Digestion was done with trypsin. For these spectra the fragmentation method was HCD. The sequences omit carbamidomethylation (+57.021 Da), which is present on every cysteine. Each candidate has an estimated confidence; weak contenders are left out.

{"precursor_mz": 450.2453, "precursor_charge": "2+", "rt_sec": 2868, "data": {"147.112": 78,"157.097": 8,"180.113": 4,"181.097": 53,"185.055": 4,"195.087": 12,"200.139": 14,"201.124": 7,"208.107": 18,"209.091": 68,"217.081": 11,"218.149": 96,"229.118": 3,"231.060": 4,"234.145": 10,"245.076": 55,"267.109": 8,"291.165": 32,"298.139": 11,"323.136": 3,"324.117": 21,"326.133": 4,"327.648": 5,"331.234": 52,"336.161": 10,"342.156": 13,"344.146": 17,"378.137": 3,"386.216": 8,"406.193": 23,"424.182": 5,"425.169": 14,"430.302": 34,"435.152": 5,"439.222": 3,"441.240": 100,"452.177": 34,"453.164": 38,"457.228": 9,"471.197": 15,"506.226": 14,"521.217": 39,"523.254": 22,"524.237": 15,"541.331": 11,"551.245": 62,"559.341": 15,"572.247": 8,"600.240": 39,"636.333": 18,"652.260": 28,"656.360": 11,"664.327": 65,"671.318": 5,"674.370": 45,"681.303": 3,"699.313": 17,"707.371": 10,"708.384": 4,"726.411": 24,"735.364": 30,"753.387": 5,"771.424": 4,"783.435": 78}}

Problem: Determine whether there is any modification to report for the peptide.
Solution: No modifications to list.

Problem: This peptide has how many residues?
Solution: Peptide length = 8 residues.

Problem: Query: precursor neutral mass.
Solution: 898.476 Da, the result of (m/z minus 1.00728) times 2.

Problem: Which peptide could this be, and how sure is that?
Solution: QPDEVLAK
Match probability: 99%

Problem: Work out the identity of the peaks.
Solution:
- 147.11: y1
- 200.14: y2-H2O
- 201.12: y2-NH3
- 208.11: b2-H2O
- 209.09: b2-NH3
- 217.08: int DE-CO
- 218.15: y2
- 229.12: int EV
- 245.08: int DE
- 323.14: b3-H2O
- 324.12: b3-NH3
- 326.13: int DEV-H2O
- 331.23: y3
- 344.15: int DEV
- 386.22: y7++
- 430.30: y4
- 441.24: precursor-H2O++
- 452.18: b4-H2O
- 453.16: b4-NH3
- 457.23: int DEVL
- 541.33: y5-H2O
- 551.25: b5-H2O
- 559.34: y5
- 656.36: y6-H2O
- 664.33: b6-H2O
- 674.37: y6
- 735.36: b7-H2O
- 771.42: y7
Probable co-eluting peptide: FGHEEVMDDGSK (3+, m/z 450.86): y2 234.15, y3 291.17, b3 342.16, y4 406.19, b4 471.20, y5 521.22, b5 600.24, y6 652.26, b6 699.31